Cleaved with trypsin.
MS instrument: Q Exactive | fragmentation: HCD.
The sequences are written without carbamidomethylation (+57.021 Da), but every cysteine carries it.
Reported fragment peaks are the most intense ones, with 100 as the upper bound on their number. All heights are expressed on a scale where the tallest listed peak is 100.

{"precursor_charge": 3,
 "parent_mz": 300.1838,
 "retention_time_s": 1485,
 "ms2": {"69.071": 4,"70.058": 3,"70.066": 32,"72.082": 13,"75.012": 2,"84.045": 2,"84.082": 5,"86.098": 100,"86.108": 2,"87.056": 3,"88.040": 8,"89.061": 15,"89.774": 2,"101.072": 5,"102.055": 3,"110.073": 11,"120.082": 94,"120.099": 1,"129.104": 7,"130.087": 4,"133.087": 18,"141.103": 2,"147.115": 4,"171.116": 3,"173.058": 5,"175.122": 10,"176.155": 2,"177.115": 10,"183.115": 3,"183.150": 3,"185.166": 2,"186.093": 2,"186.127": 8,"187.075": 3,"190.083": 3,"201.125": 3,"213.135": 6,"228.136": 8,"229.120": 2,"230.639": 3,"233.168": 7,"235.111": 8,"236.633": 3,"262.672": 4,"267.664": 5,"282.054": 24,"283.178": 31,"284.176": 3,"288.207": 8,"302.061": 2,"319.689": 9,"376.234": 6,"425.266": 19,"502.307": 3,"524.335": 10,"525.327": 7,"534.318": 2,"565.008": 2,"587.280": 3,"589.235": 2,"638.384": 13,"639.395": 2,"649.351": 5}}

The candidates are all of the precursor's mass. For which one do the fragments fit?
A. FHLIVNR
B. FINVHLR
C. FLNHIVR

Result: B, FINVHLR. The b and y ions that match come to 2 for A, 9 for B and 6 for C.

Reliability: 99%
Fragment ions: 86.098 = imm(L/I) | 120.082 = imm(F) | 425.266 = y3 | 72.082 = imm(V) | 638.384 = y5 | 110.073 = imm(H) | 175.122 = y1 | 524.335 = y4 | 319.689 = y5++ | 288.207 = y2 | 228.136 = int(IN) | 233.168 = a2 | 213.135 = y3++ | 376.234 = y6++ | 262.672 = y4++ | 87.056 = imm(N)